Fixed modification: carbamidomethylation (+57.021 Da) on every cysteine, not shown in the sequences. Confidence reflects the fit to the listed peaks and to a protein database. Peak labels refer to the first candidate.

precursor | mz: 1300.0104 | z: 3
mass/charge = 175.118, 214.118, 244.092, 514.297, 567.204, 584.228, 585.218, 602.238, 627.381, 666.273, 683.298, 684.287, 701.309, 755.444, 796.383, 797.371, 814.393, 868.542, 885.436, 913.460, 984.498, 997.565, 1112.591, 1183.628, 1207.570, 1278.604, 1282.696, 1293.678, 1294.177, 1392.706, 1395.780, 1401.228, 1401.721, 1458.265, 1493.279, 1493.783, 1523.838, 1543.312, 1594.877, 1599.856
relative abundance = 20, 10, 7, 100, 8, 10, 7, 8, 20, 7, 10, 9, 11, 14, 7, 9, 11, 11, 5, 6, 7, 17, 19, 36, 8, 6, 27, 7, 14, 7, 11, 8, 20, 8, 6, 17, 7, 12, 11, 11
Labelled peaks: 175.118 [y1], 214.118 [b2], 244.092 [int NE], 514.297 [y4], 584.228 [b6-H2O], 585.218 [b6-NH3], 602.238 [b6], 627.381 [y5], 683.298 [b7-H2O], 684.287 [b7-NH3], 701.309 [b7], 755.444 [y6], 796.383 [b8-H2O], 797.371 [b8-NH3], 814.393 [b8], 913.460 [b9], 984.498 [b10], 997.565 [y8], 1112.591 [y9], 1183.628 [y10], 1282.696 [y11], 1293.678 [y24(2+)], 1294.177 [y24(2+) isotope], 1392.706 [b15-NH3], 1395.780 [y12], 1401.228 [y27(2+)], 1401.721 [y27(2+) isotope], 1493.279 [y29(2+)], 1493.783 [y29(2+) isotope], 1523.838 [y13], 1594.877 [y14]
Putative IDs:
  VNEDGSVIVAIGGTPHGQGTETAIAQLVADELQIPIER (confidence 99%)
Calculated monoisotopic mass: 3897.0120 Da | Mass error: -0.7 ppm | Matched intensity: 86% | Cleavages seen: 19 of 37 | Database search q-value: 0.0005 | Observed mass: 3897.009 Da

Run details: The protein sample was treated with trypsin for digestion. Spectra were recorded on Orbitrap Exploris 480 using HCD fragmentation.